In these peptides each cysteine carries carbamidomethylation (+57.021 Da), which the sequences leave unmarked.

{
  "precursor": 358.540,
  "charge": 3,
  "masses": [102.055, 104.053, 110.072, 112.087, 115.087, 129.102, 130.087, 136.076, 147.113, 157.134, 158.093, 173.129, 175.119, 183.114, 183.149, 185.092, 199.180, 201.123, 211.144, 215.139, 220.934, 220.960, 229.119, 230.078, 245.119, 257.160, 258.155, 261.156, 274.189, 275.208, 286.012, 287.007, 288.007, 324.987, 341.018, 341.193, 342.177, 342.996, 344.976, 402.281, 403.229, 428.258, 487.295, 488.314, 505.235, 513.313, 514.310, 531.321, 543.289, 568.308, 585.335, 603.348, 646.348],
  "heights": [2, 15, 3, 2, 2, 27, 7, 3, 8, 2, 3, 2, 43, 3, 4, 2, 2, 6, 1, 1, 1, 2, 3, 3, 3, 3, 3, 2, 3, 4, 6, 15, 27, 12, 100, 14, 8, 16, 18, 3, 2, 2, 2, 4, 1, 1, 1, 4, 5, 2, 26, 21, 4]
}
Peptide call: unidentified
Measured neutral mass: 1072.598 Da

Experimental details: Digestion protease: trypsin. The mass spectrometer used for acquisition was Orbitrap Fusion. Where isotope peaks gave a fragment's charge, it was converted to its singly charged m/z.